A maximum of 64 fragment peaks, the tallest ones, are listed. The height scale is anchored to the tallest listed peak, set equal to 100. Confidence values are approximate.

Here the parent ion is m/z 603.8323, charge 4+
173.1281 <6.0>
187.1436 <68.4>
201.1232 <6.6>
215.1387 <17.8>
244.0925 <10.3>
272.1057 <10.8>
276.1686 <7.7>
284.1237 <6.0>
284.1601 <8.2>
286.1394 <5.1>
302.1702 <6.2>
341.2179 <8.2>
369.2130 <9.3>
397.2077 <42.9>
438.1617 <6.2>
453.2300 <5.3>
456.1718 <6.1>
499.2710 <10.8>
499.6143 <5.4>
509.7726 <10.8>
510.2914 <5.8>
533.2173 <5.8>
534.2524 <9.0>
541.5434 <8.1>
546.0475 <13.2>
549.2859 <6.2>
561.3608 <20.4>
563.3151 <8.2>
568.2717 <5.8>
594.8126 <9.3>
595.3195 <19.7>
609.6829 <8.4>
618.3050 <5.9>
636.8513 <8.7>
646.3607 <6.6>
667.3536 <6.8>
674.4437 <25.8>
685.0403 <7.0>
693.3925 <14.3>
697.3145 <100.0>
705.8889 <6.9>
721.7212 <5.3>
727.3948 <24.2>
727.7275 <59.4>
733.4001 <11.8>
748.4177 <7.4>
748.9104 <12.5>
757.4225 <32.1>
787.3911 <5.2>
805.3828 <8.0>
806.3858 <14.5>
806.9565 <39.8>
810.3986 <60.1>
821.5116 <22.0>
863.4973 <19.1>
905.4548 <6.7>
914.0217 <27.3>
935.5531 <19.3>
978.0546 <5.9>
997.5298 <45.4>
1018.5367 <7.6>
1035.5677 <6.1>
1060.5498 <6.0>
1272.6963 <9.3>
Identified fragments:
ion	m/z
y5	549.2859
y7 +TH	787.3911
y9 +PL	997.5298
y9^2	499.2710
y10^2 +K	563.3151
y11 +F	1272.6963
y11^2	636.8513
y12^2 +I	693.3925
y13^2 +Q	757.4225
y14^2 +V	806.9565
y15^2 +L	863.4973
y16^2 +T	914.0217
y16^3	609.6829
y17^2 +Q	978.0546
y18^2 +D	1035.5677
y19^3 +Q	733.4001
b2 +TL	215.1387
y13-17^2	748.9104
b5-18	568.2717
b13-17^2	748.4177
a2	187.1436
int LVQ	341.2179
Peptide call: TLQDQTLVQIFKPLTHSLSDK (high)
Error: -2.5 ppm | Intensity explained: 37% | Cleavages seen: 13 of 20 | Source protein: PHD finger protein 3 (PHF3, Q92576) | Location: 579-599 | Species: Homo sapiens | Order not shown by the fragments: T1-L2, P13-L14, T15-H16, S17-K21

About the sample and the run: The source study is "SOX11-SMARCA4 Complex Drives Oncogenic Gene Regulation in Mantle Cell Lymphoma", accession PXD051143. The sample is from Homo sapiens. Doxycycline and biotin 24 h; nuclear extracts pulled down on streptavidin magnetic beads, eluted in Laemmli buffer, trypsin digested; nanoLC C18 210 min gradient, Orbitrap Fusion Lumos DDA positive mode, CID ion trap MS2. The sample: strain: JVM2; material: nuclear protein extract; genotype: BioID2-SOX11 fusion; treatment: doxycycline 0.1 ug/mL and biotin 50 uM; time: 24 h; extract: streptavidin pull-down of biotinylated proteins. Digestion enzyme: trypsin. Run on Orbitrap Fusion Lumos, fragmented with HCD.